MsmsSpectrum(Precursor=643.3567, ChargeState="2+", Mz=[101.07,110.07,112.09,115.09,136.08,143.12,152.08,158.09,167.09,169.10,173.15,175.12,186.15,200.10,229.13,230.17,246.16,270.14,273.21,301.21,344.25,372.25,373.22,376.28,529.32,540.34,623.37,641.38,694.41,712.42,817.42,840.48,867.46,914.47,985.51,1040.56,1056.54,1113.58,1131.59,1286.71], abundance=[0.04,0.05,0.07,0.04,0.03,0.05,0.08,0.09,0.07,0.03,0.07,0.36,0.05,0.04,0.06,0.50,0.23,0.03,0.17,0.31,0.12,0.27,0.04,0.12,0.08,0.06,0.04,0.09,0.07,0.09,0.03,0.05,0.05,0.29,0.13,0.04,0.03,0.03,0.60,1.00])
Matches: {"(tmt)-AAPATAQAEAR": 0.99}
Molecular formula: C51[13C]4H93N16[15N]O18 | Mass error: -0.0 ppm | Explained intensity: 58% | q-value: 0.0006 | Source protein: Asparaginase (ansA, Q0KAG0) | Residues: 36-46 | Termini: one end was not made by the enzyme
Identified fragments: imm Q 101.07, imm R-NH3 112.09, y1-NH3 158.09, AP internal 169.10, y1 175.12, AQ internal 200.10, y2-NH3 229.13, tag ion 230.17, y2 246.16, PAT internal 270.14, a1 273.21, b1 301.21, a2 344.25, b2 372.25, b4 540.34, b5-H2O 623.37, b5 641.38, b6-H2O 694.41, b6 712.42, y8 817.42, b7 840.48, y9 914.47, y10 985.51, b9 1040.56

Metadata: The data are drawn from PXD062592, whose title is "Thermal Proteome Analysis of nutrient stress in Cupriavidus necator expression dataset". The sample material stems from Cupriavidus necator H16. Peptides were produced with trypsin as the protease. These spectra were measured on Q Exactive. Fragment peaks have been charge-reduced to 1+ wherever their charge could be determined.